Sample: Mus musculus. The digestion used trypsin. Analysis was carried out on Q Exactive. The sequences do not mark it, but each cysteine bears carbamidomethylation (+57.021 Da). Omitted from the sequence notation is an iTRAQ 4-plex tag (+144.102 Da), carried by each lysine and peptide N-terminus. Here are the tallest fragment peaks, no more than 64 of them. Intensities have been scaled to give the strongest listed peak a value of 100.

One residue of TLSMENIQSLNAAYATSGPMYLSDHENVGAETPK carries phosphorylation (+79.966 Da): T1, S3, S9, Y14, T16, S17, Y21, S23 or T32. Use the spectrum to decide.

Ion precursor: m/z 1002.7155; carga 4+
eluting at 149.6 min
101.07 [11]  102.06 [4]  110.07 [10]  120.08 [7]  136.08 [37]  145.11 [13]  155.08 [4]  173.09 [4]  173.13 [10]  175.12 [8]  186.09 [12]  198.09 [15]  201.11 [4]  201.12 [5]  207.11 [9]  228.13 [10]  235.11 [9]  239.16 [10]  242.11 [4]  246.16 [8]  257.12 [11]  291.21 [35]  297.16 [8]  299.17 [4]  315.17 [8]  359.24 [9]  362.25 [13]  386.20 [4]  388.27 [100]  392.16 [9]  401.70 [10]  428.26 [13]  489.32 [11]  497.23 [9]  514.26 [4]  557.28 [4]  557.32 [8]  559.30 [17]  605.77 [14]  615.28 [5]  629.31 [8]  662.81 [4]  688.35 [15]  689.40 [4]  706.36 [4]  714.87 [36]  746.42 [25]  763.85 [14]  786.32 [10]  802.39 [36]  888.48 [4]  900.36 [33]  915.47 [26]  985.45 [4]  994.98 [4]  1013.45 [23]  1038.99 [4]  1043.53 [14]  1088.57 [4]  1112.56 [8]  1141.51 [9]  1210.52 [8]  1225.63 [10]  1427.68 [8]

The site is S3: TLS(+79.97)MENIQSLNAAYATSGPMYLSDHENVGAETPK. b1+ at 246.16 and b2+ at 359.24 can be explained by S3 but not by T1. What is seen for b5+ at 786.32, b6+ at 900.36 and b7+ at 1013.45 fits S3 and does not fit S9. The signal assigned to b5+ at 786.32, b6+ at 900.36 and b7+ at 1013.45 is compatible with S3 and not with Y14.

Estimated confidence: highly likely
Labelled peaks: 101.07 Imm-Q, 102.06 Imm-E, 110.07 Imm-H, 136.08 Imm-Y, 145.11 tag ion, 155.08 internal GP, 173.09 internal AT, 173.13 internal SL-CO, 186.09 internal NA, 201.12 internal SL, 207.11 internal AY-CO, 228.13 internal NI, 235.11 internal AY, 242.11 internal SGP, 246.16 b1+, 257.12 internal NAA, 291.21 y1+, 297.16 internal SLN-H2O, 299.17 internal LNA, 315.17 internal SLN, 359.24 b2+, 386.20 internal SLNA, 388.27 y2+, 392.16 internal PMY, 428.26 b3-H3PO4+, 489.32 y3+, 514.26 y13+++, 559.30 b4-H3PO4+, 688.35 b5-H3PO4+, 689.40 y5+, 746.42 y6+, 786.32 b5+, 802.39 b6-H3PO4+, 900.36 b6+, 915.47 b7-H3PO4+, 985.45 a7+, 994.98 y17++, 1013.45 b7+, 1043.53 b8-H3PO4+, 1088.57 y9+, 1141.51 b8+, 1210.52 b9-H2O+, 1225.63 y10+, 1427.68 y12+